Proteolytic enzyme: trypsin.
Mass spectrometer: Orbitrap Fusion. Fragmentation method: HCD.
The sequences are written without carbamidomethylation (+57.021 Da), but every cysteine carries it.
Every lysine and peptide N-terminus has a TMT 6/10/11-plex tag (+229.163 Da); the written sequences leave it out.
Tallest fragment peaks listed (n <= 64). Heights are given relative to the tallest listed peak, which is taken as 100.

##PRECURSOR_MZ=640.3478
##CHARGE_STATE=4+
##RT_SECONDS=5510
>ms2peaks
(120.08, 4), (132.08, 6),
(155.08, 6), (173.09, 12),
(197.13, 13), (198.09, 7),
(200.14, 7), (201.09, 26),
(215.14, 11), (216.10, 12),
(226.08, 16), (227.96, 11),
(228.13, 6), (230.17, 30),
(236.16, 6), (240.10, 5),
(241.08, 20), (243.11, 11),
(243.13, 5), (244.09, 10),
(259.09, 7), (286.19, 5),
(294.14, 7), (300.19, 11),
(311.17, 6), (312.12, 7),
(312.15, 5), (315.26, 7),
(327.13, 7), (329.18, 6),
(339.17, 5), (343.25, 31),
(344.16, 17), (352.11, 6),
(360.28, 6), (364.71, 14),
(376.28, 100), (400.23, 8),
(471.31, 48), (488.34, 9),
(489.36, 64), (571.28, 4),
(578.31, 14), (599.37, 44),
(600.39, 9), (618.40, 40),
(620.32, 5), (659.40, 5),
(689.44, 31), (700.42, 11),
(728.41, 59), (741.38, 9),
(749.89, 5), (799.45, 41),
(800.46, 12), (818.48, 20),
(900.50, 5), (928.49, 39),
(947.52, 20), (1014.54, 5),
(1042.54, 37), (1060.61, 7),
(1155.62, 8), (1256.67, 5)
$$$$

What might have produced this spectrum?
LQQEAENITNQLEEAELK - 99%

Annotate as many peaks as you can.
376.28 → y1
489.36 → y2
728.41 → b4
471.31 → b2
599.37 → b3
799.45 → b5
618.40 → y3
928.49 → b6
1042.54 → b7
343.25 → b1
689.44 → y4
230.17 → whole tag
201.09 → EA internal
818.48 → y5
241.08 → EE-H2O internal
947.52 → y6
344.16 → TNQ internal
226.08 → EN-H2O internal
197.13 → IT-H2O internal
173.09 → EA-CO internal
216.10 → TN internal
800.46 → y5-H2O
215.14 → IT internal
243.11 → NQ internal
700.42 → a4
244.09 → EN internal
600.39 → y3-H2O
1155.62 → b8
259.09 → EE internal
200.14 → NI-CO internal
315.26 → a1
1060.61 → y7
198.09 → TN-H2O internal
228.13 → NI internal
311.17 → NIT-H2O internal
329.18 → NIT internal
1256.67 → b9
243.13 → LE internal
900.50 → a6
1014.54 → a7